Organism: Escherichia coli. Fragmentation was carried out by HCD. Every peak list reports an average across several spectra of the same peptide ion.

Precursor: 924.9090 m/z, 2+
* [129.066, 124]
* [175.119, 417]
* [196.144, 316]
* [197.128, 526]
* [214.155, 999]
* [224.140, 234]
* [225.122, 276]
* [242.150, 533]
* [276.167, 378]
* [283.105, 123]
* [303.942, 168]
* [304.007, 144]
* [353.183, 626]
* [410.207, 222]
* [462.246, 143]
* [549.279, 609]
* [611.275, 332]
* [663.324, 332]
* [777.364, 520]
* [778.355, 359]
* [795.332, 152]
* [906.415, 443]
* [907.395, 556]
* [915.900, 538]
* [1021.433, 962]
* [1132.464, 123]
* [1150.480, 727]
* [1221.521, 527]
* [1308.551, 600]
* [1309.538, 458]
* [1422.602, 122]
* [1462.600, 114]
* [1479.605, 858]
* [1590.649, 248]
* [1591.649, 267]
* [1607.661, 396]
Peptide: QIQGNSAEN[+0.9840]ENNSWTR, 80% or QIQGNSAENEN[+0.9840]NSWTR, 15%
The peaks do not settle the modification site.
Protein match: Outer membrane porin C (ompC, P06996)
Residues: 80-95
Organism: Escherichia coli
Peak assignments under the best match:
| m/z | ion |
|---|---|
| 175.119 | y1 |
| 276.167 | y2 |
| 462.246 | y3 |
| 549.279 | y4 |
| 663.324 | y5 |
| 777.364 | y6 |
| 906.415 | y7 |
| 1021.433 | y8 |
| 1150.480 | y9 |
| 1221.521 | y10 |
| 1308.551 | y11 |
| 1422.602 | y12 |
| 1479.605 | y13 |
| 1607.661 | y14 |
| 242.150 | b2 |
| 1132.464 | y9-H2O |
| 1462.600 | y13-NH3 |
| 1590.649 | y14-NH3 |
| 795.332 | y14-H2O++ |
| 224.140 | b2-H2O |
| 225.122 | b2-NH3 |
| 353.183 | b3-NH3 |
| 410.207 | b4-NH3 |
| 214.155 | a2 |
| 915.900 | precursor-H2O++ |
| 778.355 | y6 isotope |
| 1309.538 | y11 isotope |
| 1591.649 | y14-NH3 isotope |